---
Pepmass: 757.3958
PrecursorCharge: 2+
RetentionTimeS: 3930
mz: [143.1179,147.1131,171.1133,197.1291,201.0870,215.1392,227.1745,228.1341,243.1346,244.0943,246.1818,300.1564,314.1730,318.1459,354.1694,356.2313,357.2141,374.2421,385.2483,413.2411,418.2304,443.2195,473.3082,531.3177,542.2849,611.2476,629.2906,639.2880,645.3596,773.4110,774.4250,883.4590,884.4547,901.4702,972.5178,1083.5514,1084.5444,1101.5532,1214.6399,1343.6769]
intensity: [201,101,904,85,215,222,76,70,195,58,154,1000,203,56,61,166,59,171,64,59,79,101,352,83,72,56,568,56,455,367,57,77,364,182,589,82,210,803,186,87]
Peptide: VAEIEAQQGDVQVK (confidence 99%)
Monoisotopic mass: 1512.7784 Da
Matched intensity: 85%
Bond coverage: 11 of 13
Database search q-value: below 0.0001
Assigned peaks:
143.1179  a2
147.1131  y1
171.1133  b2
201.0870  internal AE
215.1392  internal EI-CO
228.1341  internal VQ
243.1346  internal EI
246.1818  y2
300.1564  b3
314.1730  internal AEI
356.2313  y3-H2O
357.2141  y3-NH3
374.2421  y3
385.2483  a4
413.2411  b4
473.3082  y4
542.2849  b5
645.3596  y6
773.4110  y7
883.4590  y8-H2O
884.4547  y8-NH3
901.4702  y8
972.5178  y9
1083.5514  y10-H2O
1084.5444  y10-NH3
1101.5532  y10
1214.6399  y11
1343.6769  y12

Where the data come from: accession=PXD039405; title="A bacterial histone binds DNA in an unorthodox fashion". Sample conditions: organism: Bdellovibrio bacteriovorus; material: cells; extract: whole cell extract; method: Q Exactive, HCD, 120 min gradient. Protease: trypsin. Which fragmentation method? HCD.